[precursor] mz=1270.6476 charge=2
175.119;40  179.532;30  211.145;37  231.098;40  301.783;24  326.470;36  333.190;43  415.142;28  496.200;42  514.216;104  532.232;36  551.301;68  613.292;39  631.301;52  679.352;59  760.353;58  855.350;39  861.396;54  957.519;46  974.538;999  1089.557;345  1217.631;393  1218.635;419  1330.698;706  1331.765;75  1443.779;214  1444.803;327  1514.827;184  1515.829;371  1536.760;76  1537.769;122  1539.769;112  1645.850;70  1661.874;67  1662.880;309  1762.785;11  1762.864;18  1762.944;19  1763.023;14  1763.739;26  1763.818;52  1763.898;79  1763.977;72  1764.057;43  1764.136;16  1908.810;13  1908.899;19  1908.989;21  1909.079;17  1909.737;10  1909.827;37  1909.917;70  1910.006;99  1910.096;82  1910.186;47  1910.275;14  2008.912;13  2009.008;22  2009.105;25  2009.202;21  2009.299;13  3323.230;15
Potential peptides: {"TEDSVVFTFALIQDPVVQFASAR": 0.90}
Mods: none; Share of listed intensity explained: 63%; Protein match: Glutaminase A (SMACR_02525, A0A8S8ZQD4); Residues: 284-306; Organism: Sordaria macrospora
Annotated peaks: y1 +R at 175.119, y3 +SA at 333.190, y5 +FA at 551.301, y6 +Q at 679.352, y9 +PVV at 974.538, y10 +D at 1089.557, y11 +Q at 1217.631, y12 +I at 1330.698, y13 +L at 1443.779, y14 +A at 1514.827, y15 +F at 1661.874, y16 +T at 1762.944, y17 +F at 1910.006, y18 +V at 2009.105, b2 +TE at 231.098, b5 +DSV at 532.232, b6 +V at 631.301, b16 at 1762.864, y9-NH3 at 957.519, b4-H2O at 415.142, b5-H2O at 514.216, b6-H2O at 613.292, b7-H2O at 760.353, b8-H2O at 861.396, y11 isotope at 1218.635

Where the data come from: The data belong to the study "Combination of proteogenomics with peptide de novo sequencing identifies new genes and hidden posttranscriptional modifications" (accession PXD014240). This sample is of Sordaria macrospora origin. Recorded for this sample: strain: R19027 (wild type); genotype: wild type; genome: PRJNA391581; material: mycelium; time: 7 days; medium: BMM liquid medium; method: trypsin digestion, pH 8. The sample was digested using trypsin.